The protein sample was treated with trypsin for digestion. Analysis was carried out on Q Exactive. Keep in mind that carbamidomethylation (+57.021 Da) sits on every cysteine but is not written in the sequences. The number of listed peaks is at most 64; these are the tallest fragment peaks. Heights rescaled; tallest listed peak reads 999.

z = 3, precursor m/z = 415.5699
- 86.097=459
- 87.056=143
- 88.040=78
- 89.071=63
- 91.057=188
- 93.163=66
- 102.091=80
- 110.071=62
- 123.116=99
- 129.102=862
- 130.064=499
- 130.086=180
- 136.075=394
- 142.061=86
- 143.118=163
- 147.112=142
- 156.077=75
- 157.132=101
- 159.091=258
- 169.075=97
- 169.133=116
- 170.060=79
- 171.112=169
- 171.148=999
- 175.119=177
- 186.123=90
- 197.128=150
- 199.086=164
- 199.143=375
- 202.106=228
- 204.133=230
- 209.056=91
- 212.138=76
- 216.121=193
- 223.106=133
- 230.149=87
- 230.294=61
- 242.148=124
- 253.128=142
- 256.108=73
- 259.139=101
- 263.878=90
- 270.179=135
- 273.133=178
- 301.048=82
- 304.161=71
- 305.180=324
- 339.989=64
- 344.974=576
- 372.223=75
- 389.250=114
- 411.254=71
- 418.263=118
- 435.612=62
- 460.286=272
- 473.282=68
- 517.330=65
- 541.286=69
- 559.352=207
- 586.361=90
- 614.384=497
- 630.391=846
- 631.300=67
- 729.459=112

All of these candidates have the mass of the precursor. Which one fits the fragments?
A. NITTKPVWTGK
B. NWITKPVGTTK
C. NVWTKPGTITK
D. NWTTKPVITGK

The peptide is NWTTKPVITGK (D).

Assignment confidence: 99%
Annotated peaks: imm. L/I at 86.097, a1 at 87.056, y1-H2O at 129.102, y1-NH3 at 130.086, y1 at 147.112, imm. W at 159.091, y2-H2O at 186.123, y2 at 204.133, a2 at 273.133, y3 at 305.180, internal-PVIT at 411.254, y4 at 418.263, y5 at 517.330, b10-NH3^2+ at 541.286, y6 at 614.384
Looks chimeric with: VVAVALTR, charge 2, m/z 414.77; its peaks: y1 at 175.119, b2 at 199.143, b3 at 270.179, y3 at 389.250, y4 at 460.286, y5 at 559.352, y6 at 630.391, y7 at 729.459